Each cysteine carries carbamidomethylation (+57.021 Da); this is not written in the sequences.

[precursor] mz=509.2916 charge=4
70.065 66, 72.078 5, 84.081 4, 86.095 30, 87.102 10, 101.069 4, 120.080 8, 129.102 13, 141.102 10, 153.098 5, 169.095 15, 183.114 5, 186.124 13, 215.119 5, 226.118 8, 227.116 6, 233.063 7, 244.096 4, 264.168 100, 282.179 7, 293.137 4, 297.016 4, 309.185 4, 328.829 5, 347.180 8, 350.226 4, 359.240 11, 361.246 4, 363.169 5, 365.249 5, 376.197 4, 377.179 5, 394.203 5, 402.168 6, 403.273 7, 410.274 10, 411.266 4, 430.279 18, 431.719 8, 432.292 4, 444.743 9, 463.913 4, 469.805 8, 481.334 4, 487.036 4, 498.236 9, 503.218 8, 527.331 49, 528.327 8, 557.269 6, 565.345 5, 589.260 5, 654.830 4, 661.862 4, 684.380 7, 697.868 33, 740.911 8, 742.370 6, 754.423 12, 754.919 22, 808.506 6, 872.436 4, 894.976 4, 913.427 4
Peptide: GKPQPSFEQVKPALPALAR
Reliability: strong, 90%
PTMs: none
Theoretical neutral mass: 2033.1422 Da
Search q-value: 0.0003
Fragment matches: 359.240 y3, 430.279 y4, 527.331 y5, 264.168 y5^2, 808.506 y8, 186.124 b2, 697.868 b13^2, 754.423 b14^2, 169.095 b2-NH3, 394.203 b4-NH3, 226.118 PQ internal, 282.179 PAL internal, 410.274 KPAL internal, 557.269 PQPSF internal, 589.260 PSFEQ internal, 70.065 P immonium, 72.078 V immonium, 84.081 K-NH3 immonium, 86.095 L/I immonium, 120.080 F immonium, 754.919 b14^2 M+1

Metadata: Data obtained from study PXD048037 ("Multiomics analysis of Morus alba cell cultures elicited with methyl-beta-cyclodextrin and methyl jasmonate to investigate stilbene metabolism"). Sample from Morus alba. Experimental condition: material: suspension culture cells; extract: total protein, phenol extraction, tryptic digest. The protein sample was treated with trypsin for digestion. The spectra come from 6550 iFunnel Q-TOF LC/MS, and fragmentation was by CID.